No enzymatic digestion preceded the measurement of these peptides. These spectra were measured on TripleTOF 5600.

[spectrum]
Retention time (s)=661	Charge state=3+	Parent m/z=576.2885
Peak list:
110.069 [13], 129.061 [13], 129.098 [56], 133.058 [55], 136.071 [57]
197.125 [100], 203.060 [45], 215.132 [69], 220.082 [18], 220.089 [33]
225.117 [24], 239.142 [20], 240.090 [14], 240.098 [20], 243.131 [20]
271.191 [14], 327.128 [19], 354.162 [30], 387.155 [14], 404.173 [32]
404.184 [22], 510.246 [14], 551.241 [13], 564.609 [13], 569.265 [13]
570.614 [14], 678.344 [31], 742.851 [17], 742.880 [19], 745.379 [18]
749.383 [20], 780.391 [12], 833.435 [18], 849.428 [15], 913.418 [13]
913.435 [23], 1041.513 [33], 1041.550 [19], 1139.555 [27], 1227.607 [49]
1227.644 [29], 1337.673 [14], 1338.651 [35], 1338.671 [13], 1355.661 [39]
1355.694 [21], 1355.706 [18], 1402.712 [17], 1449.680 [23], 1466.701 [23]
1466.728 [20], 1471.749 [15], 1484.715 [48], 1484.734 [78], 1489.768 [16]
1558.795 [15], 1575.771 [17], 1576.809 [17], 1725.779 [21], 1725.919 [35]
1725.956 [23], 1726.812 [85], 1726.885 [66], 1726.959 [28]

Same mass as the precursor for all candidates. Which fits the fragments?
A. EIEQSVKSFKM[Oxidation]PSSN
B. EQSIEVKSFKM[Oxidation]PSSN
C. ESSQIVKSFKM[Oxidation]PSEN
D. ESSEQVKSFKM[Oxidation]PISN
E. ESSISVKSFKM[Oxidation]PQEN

The answer is A. b and y ions matched to peaks: 11 for A, 5 for B, 1 for C, 2 for D and 2 for E.

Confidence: 0.99
Peak annotations: p = 1726.81, a2 = 215.13, y1 = 133.06, y11 = 1227.61, y13 = 1484.72, y2-NH3 = 203.06, y12 = 1355.66, y12-NH3 = 1338.65, y2 = 220.09, y9 = 1041.51, y4 = 404.17, y12++ = 678.34, b3-H2O = 354.16, b2-H2O = 225.12, y13-H2O = 1466.70, b2 = 243.13, b13-H2O++ = 745.38, b12-H2O = 1402.71, y13++ = 742.85, b14-H2O = 1576.81, b13-H2O = 1489.77, y4-NH3 = 387.16, y12-H2O = 1337.67, p-NH3+++ = 570.61, b5-H2O = 569.27, y12-H2O 13C = 1338.67, y8 = 913.42